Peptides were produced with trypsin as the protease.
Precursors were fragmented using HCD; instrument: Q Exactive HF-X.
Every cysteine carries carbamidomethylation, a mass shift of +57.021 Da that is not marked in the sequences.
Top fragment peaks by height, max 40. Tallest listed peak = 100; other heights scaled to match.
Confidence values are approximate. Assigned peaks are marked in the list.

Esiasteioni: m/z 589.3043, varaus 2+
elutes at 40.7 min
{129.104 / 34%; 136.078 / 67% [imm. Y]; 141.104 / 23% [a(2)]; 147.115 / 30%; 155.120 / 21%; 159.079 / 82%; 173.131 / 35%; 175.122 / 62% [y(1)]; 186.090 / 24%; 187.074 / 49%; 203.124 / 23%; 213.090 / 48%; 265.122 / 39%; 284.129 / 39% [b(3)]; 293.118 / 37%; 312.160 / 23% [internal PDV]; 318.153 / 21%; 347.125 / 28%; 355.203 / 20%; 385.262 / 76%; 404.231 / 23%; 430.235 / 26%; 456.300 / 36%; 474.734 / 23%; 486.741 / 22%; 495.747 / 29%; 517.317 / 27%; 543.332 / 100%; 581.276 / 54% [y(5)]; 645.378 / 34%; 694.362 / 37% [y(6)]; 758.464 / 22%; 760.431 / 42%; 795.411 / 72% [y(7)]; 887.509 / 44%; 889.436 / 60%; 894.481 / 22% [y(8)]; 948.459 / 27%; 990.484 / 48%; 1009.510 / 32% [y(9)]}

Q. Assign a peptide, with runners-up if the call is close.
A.
- APDVTLGAYDR [99%]

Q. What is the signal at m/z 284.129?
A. m/z 284.129, ion b(3), the first 3 residues (APD), charge 1+.